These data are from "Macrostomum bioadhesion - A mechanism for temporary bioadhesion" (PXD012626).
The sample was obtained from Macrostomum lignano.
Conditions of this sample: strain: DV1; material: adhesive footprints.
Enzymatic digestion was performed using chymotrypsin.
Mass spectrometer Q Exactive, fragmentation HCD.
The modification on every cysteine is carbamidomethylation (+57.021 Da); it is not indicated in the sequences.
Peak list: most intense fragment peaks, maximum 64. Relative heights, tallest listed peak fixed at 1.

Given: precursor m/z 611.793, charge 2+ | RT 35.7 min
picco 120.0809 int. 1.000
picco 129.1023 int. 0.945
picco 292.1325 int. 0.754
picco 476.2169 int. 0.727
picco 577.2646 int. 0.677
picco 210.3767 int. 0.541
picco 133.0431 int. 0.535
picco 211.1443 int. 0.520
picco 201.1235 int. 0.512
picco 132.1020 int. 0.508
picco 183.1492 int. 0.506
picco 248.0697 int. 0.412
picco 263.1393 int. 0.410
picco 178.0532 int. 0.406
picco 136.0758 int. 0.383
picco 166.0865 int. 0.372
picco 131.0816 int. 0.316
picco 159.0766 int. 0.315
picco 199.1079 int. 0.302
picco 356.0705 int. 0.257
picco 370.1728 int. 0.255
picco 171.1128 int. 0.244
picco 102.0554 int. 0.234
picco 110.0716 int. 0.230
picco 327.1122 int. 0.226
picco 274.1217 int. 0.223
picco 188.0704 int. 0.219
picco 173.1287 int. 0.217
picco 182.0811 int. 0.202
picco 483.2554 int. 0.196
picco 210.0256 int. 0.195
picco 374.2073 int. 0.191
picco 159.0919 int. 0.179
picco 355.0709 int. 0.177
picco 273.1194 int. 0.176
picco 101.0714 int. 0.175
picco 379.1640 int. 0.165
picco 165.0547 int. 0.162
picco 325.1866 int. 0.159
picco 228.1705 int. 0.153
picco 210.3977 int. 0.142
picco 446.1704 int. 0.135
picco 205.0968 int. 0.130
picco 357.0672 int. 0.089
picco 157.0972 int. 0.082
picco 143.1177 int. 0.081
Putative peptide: SANPLYTPSCL [0.99]
Mods: only the fixed ones; Molecular formula: C53H83N13O18S; Explained intensity: 38%; Bonds covered: 9 of 10; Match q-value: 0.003; Measured neutral mass: 1221.571 Da; Order not fixed by the main ion series: S1-A2
Fragment annotation: {"y1": 132.1020, "y2": 292.1325, "y3": 379.1640, "y4": 476.2169, "y5": 577.2646, "b2": 159.0766, "b3": 273.1194, "b4": 370.1728, "b5": 483.2554, "y2-H2O": 274.1217, "a2": 131.0816, "NPL internal": 325.1866, "PLY internal": 374.2073, "TPSC internal": 446.1704, "immonium C(cam)": 133.0431, "immonium Y": 136.0758}